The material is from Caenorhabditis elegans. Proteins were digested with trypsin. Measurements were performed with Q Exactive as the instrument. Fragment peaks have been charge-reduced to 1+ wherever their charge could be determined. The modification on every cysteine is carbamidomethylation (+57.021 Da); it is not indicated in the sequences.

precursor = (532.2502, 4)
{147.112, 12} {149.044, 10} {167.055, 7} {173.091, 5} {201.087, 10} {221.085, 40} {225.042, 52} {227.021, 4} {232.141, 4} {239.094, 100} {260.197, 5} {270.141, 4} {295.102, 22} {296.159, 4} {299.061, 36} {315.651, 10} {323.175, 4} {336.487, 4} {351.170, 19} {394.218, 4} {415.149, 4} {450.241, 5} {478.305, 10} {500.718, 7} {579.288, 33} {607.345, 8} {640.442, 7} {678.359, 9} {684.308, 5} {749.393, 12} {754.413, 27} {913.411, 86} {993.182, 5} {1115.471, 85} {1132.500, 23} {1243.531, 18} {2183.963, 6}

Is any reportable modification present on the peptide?
Nope.

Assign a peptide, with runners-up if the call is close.
1. RRDSDAPDSDQEFEAFIK | confident, 99%

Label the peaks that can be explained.
  147.11 y1
  173.09 internal-EA-CO
  201.09 internal-EA
  260.20 y2
  315.65 b5++
  351.17 b6++
  415.15 internal-PDSD
  478.31 y4
  607.35 y5
  684.31 b6-NH3
  754.41 y6
  913.41 b8
  1115.47 b10
  1243.53 b11

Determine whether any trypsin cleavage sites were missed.
2, C-terminal to R1 and R2.

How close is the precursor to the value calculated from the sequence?
Theoretical m/z 532.2501; mass error +0.2 ppm.

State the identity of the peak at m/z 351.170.
That peak, m/z 351.170, is b6++: the first 6 residues (RRDSDA), charge 2+.